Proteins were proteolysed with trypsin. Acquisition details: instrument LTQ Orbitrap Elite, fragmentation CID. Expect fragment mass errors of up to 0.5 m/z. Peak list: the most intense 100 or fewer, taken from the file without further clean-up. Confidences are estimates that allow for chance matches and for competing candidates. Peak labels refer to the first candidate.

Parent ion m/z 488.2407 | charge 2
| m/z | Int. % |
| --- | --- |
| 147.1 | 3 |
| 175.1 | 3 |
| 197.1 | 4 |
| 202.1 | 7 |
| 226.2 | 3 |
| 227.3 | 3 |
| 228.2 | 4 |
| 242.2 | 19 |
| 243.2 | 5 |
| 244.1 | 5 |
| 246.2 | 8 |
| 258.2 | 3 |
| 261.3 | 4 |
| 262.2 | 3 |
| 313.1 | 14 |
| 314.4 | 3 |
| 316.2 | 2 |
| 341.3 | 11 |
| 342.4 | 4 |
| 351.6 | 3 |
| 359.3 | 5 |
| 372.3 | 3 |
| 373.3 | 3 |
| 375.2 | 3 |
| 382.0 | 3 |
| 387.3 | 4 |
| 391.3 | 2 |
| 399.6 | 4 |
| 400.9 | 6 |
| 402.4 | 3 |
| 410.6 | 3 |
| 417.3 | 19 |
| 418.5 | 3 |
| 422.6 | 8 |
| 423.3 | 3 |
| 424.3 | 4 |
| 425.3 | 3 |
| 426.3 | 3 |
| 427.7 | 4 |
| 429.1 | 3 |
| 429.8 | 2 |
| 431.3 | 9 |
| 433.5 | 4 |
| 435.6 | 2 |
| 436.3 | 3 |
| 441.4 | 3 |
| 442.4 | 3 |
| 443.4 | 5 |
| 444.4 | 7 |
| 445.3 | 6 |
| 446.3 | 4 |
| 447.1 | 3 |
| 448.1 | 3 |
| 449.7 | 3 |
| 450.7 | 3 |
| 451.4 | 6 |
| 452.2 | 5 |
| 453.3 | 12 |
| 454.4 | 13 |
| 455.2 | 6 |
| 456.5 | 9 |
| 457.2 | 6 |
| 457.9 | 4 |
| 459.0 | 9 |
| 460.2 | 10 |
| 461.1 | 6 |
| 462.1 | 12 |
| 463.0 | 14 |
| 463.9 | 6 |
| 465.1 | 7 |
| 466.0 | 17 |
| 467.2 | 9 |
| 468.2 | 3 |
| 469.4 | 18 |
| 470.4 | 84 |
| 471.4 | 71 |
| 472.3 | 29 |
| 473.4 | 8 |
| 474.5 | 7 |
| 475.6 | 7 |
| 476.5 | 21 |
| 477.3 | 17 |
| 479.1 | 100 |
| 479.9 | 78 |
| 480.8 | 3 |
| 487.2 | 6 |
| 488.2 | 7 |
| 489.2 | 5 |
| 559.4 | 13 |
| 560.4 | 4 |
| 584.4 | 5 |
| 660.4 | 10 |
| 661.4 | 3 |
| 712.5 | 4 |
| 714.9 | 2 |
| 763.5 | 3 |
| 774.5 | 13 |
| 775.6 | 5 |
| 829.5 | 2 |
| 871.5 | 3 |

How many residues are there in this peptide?
Length: 9 residues.

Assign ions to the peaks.
479.1: p-H2O 2+ | 472.3: y4 | 417.3: b4 | 454.4: y4-H2O | 774.5: y7 | 559.4: y5 | 660.4: y6 | 431.3: y8 2+ | 473.4: y4 isotope | 202.1: b2 | 455.2: y4-H2O isotope | 775.6: y7 isotope | 560.4: y5 isotope | 258.2: y2-H2O | 661.4: y6 isotope | 147.1: y1 | 418.5: b4 isotope | 375.2: y3 | 316.2: b3 | 829.5: b8

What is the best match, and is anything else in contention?
* NSNTSPVEK | 0.98

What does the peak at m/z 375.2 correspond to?
What appears at m/z 375.2 is y3, namely the last 3 residues (VEK), charge 1+.